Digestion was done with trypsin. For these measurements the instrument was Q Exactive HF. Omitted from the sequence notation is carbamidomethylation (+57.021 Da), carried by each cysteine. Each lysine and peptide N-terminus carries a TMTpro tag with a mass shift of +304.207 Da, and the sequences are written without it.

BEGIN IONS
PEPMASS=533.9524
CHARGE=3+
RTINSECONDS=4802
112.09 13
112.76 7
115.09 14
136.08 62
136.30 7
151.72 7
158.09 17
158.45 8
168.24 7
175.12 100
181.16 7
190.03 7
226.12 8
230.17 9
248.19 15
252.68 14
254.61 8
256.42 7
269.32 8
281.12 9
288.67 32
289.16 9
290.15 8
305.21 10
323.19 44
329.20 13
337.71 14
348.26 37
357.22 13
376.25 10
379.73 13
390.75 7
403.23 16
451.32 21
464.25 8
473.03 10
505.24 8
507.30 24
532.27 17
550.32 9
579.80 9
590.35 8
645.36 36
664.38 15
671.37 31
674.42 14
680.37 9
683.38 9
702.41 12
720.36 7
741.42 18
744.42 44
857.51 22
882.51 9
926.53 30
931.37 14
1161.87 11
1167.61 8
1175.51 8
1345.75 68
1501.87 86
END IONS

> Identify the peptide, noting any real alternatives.
RDS[+79.9663]IVLELDR
Confidence: confident, 99%

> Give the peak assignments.
mz,ion
112.09,imm(R-17)
158.09,y1-17
175.12,y1
288.67,b2^2+
290.15,y2
305.21,cleaved tag
323.19,y5^2+
379.73,b4-98^2+
403.23,y3
532.27,y4
550.32,b7-98^2+
645.36,y5
664.38,b9-98^2+
744.42,y6
857.51,y7
926.53,y8-98

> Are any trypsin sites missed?
1 left uncut: after R1.

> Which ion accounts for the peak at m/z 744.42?
The ion observed at m/z 744.42 is y6. It represents the last 6 residues (VLELDR), charge 1+.

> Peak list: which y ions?
y1, y2, y3, y4, y5, y6 and y7.